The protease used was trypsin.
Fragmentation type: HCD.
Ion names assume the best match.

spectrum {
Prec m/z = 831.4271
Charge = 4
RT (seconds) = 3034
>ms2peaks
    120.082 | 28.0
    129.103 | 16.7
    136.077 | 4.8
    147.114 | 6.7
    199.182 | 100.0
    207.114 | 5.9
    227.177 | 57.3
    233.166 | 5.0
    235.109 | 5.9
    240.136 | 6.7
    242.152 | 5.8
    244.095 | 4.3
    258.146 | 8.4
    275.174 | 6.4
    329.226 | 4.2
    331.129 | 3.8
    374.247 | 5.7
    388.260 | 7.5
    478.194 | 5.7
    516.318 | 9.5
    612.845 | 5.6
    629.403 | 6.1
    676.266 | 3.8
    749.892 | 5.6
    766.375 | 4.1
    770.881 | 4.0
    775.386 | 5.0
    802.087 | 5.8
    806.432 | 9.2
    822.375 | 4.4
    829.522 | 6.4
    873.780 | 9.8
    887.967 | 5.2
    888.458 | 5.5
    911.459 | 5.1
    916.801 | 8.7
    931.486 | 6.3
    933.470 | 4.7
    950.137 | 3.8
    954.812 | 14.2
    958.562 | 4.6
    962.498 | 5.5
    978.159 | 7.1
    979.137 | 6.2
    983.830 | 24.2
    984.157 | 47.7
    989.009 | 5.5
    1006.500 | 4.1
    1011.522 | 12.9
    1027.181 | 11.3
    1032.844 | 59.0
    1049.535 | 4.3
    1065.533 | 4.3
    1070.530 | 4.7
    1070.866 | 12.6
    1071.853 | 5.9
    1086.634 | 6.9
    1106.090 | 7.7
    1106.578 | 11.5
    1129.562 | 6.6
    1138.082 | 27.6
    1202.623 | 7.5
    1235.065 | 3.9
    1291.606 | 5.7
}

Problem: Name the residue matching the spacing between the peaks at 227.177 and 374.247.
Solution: The separation is 147.070, consistent with phenylalanine (F) at residue mass 147.068.

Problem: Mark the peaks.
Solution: 120.082 (F immonium), 129.103 (y1-H2O), 136.077 (Y immonium), 147.114 (y1), 199.182 (a2), 207.114 (int FS-CO), 227.177 (b2), 235.109 (int FS), 242.152 (int IQ), 244.095 (int NE), 258.146 (y2-NH3), 275.174 (y2), 331.129 (int SNE), 374.247 (b3), 388.260 (y3), 478.194 (int FSNE), 516.318 (y4), 629.403 (y5), 749.892 (y12(2+)), 766.375 (b14-NH3(2+)), 806.432 (y13(2+)), 829.522 (y7), 873.780 (y22(3+)), 887.967 (y14(2+)), 916.801 (y23(3+)), 931.486 (y15(2+)), 954.812 (y24(3+)), 958.562 (y8), 983.830 (y25(3+)), 984.157 (y25(3+) iso1), 1032.844 (y26(3+)), 1070.530 (y27(3+)), 1070.866 (y27(3+) iso1), 1086.634 (y9), 1129.562 (y19-NH3(2+)), 1138.082 (y19(2+))

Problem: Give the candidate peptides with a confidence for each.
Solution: LLFSNESEKPTTNSYLM(ox)QHQESIIQLQK, 99%

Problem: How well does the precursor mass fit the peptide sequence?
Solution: With a calculated m/z of 831.4211, the error comes to +7.3 ppm.

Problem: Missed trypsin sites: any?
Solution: No.